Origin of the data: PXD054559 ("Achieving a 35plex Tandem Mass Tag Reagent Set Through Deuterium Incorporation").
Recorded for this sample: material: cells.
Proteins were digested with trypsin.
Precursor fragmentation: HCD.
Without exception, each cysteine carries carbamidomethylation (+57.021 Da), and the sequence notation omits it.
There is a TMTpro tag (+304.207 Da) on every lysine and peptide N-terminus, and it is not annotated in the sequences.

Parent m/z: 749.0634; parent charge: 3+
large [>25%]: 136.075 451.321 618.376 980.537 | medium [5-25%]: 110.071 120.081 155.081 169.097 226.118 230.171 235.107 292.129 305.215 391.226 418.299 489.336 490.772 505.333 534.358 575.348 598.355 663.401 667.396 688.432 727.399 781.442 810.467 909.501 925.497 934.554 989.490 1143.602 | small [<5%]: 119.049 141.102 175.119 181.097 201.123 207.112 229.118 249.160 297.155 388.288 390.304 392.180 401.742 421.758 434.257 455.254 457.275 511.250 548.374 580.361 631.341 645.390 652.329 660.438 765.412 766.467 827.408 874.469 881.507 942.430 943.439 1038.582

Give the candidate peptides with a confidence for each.
LAEYQAYIDFEM(ox)K, 99%

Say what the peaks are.
451.321: y1 +K
598.355: y2 +M(ox)
727.399: y3 +E
874.469: y4 +F
989.490: y5 +D
418.299: b1 +L
489.336: b2 +A
618.376: b3 +E
781.442: b4 +Y
909.501: b5 +Q
980.537: b6 +A
1143.602: b7 +Y
534.358: y2-CH4SO
663.401: y3-CH4SO
810.467: y4-CH4SO
925.497: y5-CH4SO
1038.582: y6-CH4SO
390.304: a1
881.507: a5
201.123: ID-CO internal
207.112: AY-CO internal
229.118: ID internal
235.107: AY internal
292.129: YQ internal
392.180: YID internal
120.081: immonium F
136.075: immonium Y
305.215: tag ion
Likely interfering peptide: GVNLPGAAVDLPAVSEK (3+, m/z 749.11): b3 575.348, y2 580.361, y3 667.396, b4 688.432, y4 766.467, y6 934.554